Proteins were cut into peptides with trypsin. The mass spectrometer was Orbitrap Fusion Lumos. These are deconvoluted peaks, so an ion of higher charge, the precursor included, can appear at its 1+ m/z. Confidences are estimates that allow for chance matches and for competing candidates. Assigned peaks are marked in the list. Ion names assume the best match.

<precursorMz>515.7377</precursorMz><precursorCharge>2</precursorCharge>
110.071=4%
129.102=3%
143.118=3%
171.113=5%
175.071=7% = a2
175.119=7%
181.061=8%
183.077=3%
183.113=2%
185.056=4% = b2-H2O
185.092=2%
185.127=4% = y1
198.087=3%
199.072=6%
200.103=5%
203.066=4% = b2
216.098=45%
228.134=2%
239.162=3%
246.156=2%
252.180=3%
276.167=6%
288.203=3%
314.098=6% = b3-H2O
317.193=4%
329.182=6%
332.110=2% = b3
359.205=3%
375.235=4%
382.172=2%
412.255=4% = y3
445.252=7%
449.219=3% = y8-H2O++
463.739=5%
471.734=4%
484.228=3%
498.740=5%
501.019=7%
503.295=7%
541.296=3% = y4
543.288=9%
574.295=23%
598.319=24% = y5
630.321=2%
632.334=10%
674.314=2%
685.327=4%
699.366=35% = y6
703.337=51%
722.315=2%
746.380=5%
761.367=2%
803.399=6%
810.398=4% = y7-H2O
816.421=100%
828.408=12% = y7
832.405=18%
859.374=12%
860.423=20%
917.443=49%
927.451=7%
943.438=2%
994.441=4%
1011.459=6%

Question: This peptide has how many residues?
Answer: Residues: 9.

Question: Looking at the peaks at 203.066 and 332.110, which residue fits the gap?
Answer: That is a gap of 129.044, so it matches glutamate (E) (residue mass 129.043).

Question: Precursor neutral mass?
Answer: Neutral mass = 2 × (m/z − 1.00728) = 1029.461 Da.

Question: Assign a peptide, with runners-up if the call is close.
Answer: DSETGENIR(+10.01)
Reliability: 99%

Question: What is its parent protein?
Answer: Stress-70 protein, mitochondrial (HSPA9, P38646), residues 626 to 634.

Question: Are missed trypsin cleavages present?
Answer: No, none.

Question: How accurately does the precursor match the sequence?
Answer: The calculated m/z comes out at 515.7374, for an error of +0.6 ppm.